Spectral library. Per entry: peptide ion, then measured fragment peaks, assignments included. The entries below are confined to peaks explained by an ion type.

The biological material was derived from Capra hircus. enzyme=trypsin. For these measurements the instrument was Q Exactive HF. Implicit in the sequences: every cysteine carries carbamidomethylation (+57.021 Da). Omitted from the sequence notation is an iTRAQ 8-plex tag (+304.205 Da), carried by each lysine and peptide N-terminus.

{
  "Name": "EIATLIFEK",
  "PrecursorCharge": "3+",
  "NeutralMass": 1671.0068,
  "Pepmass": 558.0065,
  "x": [434.25, 701.41, 547.33, 451.31, 719.42, 618.37, 727.42, 580.36, 832.51, 814.49, 249.12, 155.08, 562.35, 519.34, 691.42, 804.51, 840.51, 406.26, 102.06, 277.12, 364.22, 173.09, 529.33],
  "I": [999, 905, 620, 608, 607, 571, 377, 319, 236, 231, 128, 124, 122, 95, 78, 76, 70, 61, 61, 54, 43, 42, 41],
  "ann": ["b1", "b4-H2O", "b2", "y1", "b4", "b3", "y3", "y2", "b5", "b5-H2O", "int FE-CO", "int AT-H2O", "y2-H2O", "a2", "a4", "a5", "y4", "a1", "imm E", "int FE", "y3++", "int AT", "b2-H2O"]
}
Confidence in the match: 99%

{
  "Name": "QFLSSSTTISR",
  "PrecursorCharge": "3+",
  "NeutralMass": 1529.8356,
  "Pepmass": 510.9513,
  "x": [433.27, 580.34, 838.43, 552.34, 175.12, 751.39, 664.36, 476.28, 577.33, 405.27, 245.12, 375.23, 262.15, 101.07, 820.42, 147.08, 693.42, 158.09, 201.12, 951.51, 175.07, 458.28, 563.31, 157.06, 762.44, 112.09, 358.21, 733.38, 646.35],
  "I": [999, 425, 334, 198, 150, 135, 131, 121, 109, 88, 83, 80, 72, 67, 59, 50, 41, 40, 39, 35, 32, 29, 27, 26, 26, 26, 25, 22, 19],
  "ann": ["b1", "b2", "y8", "a2", "y1", "y7", "y6", "y4", "y5", "a1", "y2-NH3", "y3", "y2", "imm Q", "y8-H2O", "int SS-CO", "b3", "y1-NH3", "int LS", "y9", "int SS", "y4-H2O", "b2-NH3", "int SS-H2O", "b4-H2O", "imm R-NH3", "y3-NH3", "y7-H2O", "y6-H2O"]
}
Confidence in the match: 99%

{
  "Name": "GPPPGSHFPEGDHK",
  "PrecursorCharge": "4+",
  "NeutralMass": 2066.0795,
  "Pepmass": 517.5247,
  "x": [362.23, 110.07, 451.31, 986.52, 588.37, 493.76, 282.12, 294.69, 257.14, 285.13, 225.10, 399.15, 797.44, 127.09, 526.24, 379.17, 459.29, 760.42, 380.72, 779.43, 436.23, 155.08, 197.10, 310.11, 199.11, 567.30, 227.10, 445.23, 264.11, 372.17, 536.21, 710.42],
  "I": [999, 494, 123, 108, 100, 74, 60, 57, 50, 50, 47, 47, 40, 36, 36, 35, 28, 27, 27, 26, 25, 25, 24, 21, 20, 20, 19, 18, 18, 17, 17, 17],
  "ann": ["b1", "imm H", "y1", "y6", "y2", "y6++", "int GSH", "y2++", "int HF-CO", "int HF", "int SH", "int PEGD", "b6", "int PG-CO", "int PGSHF", "int PGSH", "b2", "y4", "y4++", "b6-H2O", "y5-H2O++", "int PG", "int SH-CO", "int GDH", "int PE-CO", "y7++", "int PE", "y5++", "int GSH-H2O", "int SHF", "int PEGDH", "b5"]
}
Confidence in the match: 99%